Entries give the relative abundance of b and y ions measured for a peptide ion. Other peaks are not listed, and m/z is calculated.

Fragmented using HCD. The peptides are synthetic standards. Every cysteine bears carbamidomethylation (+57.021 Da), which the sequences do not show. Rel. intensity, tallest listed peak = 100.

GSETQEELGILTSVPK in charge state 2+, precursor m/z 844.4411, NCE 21
145.061 | 3 (b2+)
244.166 | 100 (y2+)
274.103 | 4 (b3+)
343.234 | 17 (y3+)
375.151 | 17 (b4+)
430.266 | 22 (y4+)
503.210 | 19 (b5+)
531.314 | 34 (y5+)
632.252 | 18 (b6+)
644.398 | 54 (y6+)
657.369 | 7 (y12++)
707.893 | 21 (y13++)
757.482 | 16 (y7+)
761.295 | 15 (b7+)
772.414 | 5 (y14++)
814.503 | 91 (y8+)
874.379 | 37 (b8+)
927.587 | 35 (y9+)
931.400 | 9 (b9+)
1044.484 | 31 (b10+)
1056.630 | 42 (y10+)
1157.568 | 20 (b11+)
1185.672 | 60 (y11+)
1258.616 | 11 (b12+)
1313.731 | 20 (y12+)
1345.648 | 9 (b13+)
1414.779 | 6 (y13+)
1444.717 | 18 (b14+)

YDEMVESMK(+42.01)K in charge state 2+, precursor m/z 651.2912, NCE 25
147.113 | 16 (y1+)
279.098 | 67 (b2+)
317.218 | 14 (y2+)
382.205 | 1 (y6++)
408.140 | 70 (b3+)
448.259 | 10 (y3+)
512.246 | 5 (y8++)
535.291 | 41 (y4+)
539.181 | 29 (b4+)
638.249 | 15 (b5+)
664.333 | 100 (y5+)
763.402 | 87 (y6+)
767.292 | 5 (b6+)
894.442 | 58 (y7+)
1023.485 | 59 (y8+)
1138.512 | 30 (y9+)
1155.470 | 2 (b9+)

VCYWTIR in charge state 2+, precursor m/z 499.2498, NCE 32
175.119 | 10 (y1+)
260.106 | 26 (b2+)
288.203 | 3 (y2+)
389.251 | 15 (y3+)
423.170 | 2 (b3+)
449.716 | 6 (y6++)
575.330 | 39 (y4+)
738.393 | 100 (y5+)
898.424 | 38 (y6+)

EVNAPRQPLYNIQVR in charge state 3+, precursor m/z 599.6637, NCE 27
175.119 | 5 (y1+)
229.118 | 8 (b2+)
274.187 | 2 (y2+)
343.161 | 5 (b3+)
396.722 | 2 (y6++)
398.209 | 3 (b7++)
402.246 | 10 (y3+)
414.198 | 3 (b4+)
446.735 | 1 (b8++)
501.790 | 9 (y8++)
503.277 | 2 (b9++)
515.330 | 10 (y4+)
629.373 | 28 (y5+)
643.870 | 3 (y10++)
692.396 | 98 (y11++)
727.915 | 26 (y12++)
784.936 | 100 (y13++)
792.436 | 46 (y6+)
795.411 | 6 (b7+)
834.471 | 2 (y14++)
905.520 | 2 (y7+)
1002.573 | 4 (y8+)
1005.548 | 3 (b9+)

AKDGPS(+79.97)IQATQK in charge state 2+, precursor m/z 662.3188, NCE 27
147.113 | 48 (y1+)
200.139 | 91 (b2+)
275.171 | 46 (y2+)
315.166 | 68 (b3+)
372.188 | 17 (b4+)
376.219 | 39 (y3+)
447.256 | 48 (y4+)
562.753 | 15 (y10++)
575.315 | 56 (y5+)
589.266 | 9 (b11++)
626.800 | 26 (y11++)
688.399 | 31 (y6+)
749.323 | 12 (b7+)
877.382 | 20 (b8+)
948.419 | 22 (b9+)
952.450 | 24 (y8+)
1009.471 | 72 (y9+)
1049.466 | 20 (b10+)
1124.498 | 100 (y10+)
1177.525 | 24 (b11+)

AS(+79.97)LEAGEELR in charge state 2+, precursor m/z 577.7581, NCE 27
175.119 | 7 (y1+)
239.043 | 4 (b2+)
288.203 | 12 (y2+)
402.198 | 3 (y7++)
417.246 | 10 (y3+)
458.740 | 1 (y8++)
481.169 | 3 (b4+)
546.288 | 8 (y4+)
603.310 | 75 (y5+)
674.347 | 100 (y6+)
803.389 | 65 (y7+)
916.473 | 6 (y8+)

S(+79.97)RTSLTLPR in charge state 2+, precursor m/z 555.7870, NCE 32
175.119 | 22 (y1+)
272.172 | 18 (y2+)
324.107 | 4 (b2+)
385.256 | 7 (y3+)
472.288 | 100 (y8++)
486.303 | 23 (y4+)
599.388 | 13 (y5+)
686.420 | 26 (y6+)
787.467 | 47 (y7+)

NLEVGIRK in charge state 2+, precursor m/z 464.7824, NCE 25
147.113 | 2 (y1+)
228.134 | 52 (b2+)
286.698 | 1 (y5++)
303.214 | 3 (y2+)
351.219 | 9 (y6++)
357.177 | 27 (b3+)
407.761 | 21 (y7++)
416.298 | 3 (y3+)
473.319 | 43 (y4+)
572.388 | 58 (y5+)
701.430 | 100 (y6+)
782.452 | 3 (b7+)
814.515 | 3 (y7+)

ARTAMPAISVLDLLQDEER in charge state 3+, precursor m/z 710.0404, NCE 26
175.119 | 10 (y1+)
304.162 | 12 (y2+)
314.665 | 4 (b6++)
338.648 | 3 (y5++)
350.184 | 8 (b7++)
395.190 | 4 (y6++)
400.230 | 1 (b4+)
406.726 | 21 (b8++)
433.204 | 13 (y3+)
450.242 | 27 (b9++)
451.733 | 4 (y7++)
499.776 | 16 (b10++)
509.246 | 2 (y8++)
531.271 | 30 (b5+)
548.231 | 41 (y4+)
556.318 | 17 (b11++)
565.788 | 10 (y9++)
613.832 | 54 (b12++)
615.322 | 1 (y10++)
670.374 | 22 (b13++)
676.290 | 100 (y5+)
699.361 | 40 (b7+)
726.916 | 3 (b14++)
789.374 | 87 (y6+)
812.445 | 42 (b8+)
848.459 | 1 (b16++)
899.477 | 29 (b9+)
900.464 | 12 (y16++)
902.458 | 34 (y7+)
977.501 | 11 (b18++)
998.545 | 39 (b10+)
1017.485 | 93 (y8+)
1111.629 | 5 (b11+)
1130.569 | 51 (y9+)
1226.656 | 20 (b12+)
1229.637 | 6 (y10+)
1316.669 | 10 (y11+)
1339.740 | 6 (b13+)

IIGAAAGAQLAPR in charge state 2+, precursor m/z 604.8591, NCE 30
175.119 | 1 (y1+)
227.175 | 26 (b2+)
272.172 | 13 (y2+)
284.197 | 22 (b3+)
343.209 | 10 (y3+)
355.234 | 8 (b4+)
392.227 | 2 (y8++)
426.271 | 3 (b5+)
427.746 | 1 (y9++)
456.293 | 6 (y4+)
491.775 | 2 (y11++)
497.308 | 3 (b6+)
554.330 | 1 (b7+)
584.352 | 6 (y5+)
655.389 | 7 (y6+)
712.410 | 44 (y7+)
753.425 | 2 (b9+)
783.447 | 40 (y8+)
854.484 | 38 (y9+)
925.521 | 9 (y10+)
982.543 | 100 (y11+)
1095.627 | 4 (y12+)

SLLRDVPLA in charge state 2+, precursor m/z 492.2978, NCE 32
201.123 | 4 (b2+)
203.139 | 3 (y2+)
293.171 | 2 (b5++)
300.192 | 15 (y3+)
342.706 | 8 (b6++)
391.232 | 24 (b7++)
470.309 | 1 (b4+)
585.336 | 21 (b5+)
670.388 | 2 (y6+)
684.404 | 100 (b6+)
781.457 | 1 (b7+)
783.472 | 9 (y7+)
894.541 | 13 (b8+)

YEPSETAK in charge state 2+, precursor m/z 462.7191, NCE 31
147.113 | 4 (y1+)
218.150 | 3 (y2+)
293.113 | 18 (b2+)
316.666 | 31 (y6++)
319.198 | 10 (y3+)
448.240 | 5 (y4+)
535.272 | 14 (y5+)
632.325 | 100 (y6+)
761.368 | 2 (y7+)

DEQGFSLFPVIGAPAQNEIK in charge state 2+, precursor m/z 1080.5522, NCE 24
147.113 | 1 (y1+)
245.077 | 2 (b2+)
260.197 | 2 (y2+)
373.135 | 3 (b3+)
430.157 | 6 (b4+)
503.282 | 3 (y4+)
577.225 | 10 (b5+)
618.851 | 2 (y12++)
631.341 | 2 (y5+)
664.257 | 6 (b6+)
692.385 | 3 (y13++)
777.341 | 15 (b7+)
799.431 | 31 (y7+)
870.468 | 7 (y8+)
924.410 | 31 (b8+)
927.489 | 42 (y9+)
958.517 | 2 (y18++)
1040.573 | 15 (y10+)
1120.531 | 4 (b10+)
1139.642 | 2 (y11+)
1233.615 | 5 (b11+)
1236.695 | 100 (y12+)
1361.674 | 3 (b13+)
1383.763 | 25 (y13+)
1496.847 | 5 (y14+)
1583.879 | 8 (y15+)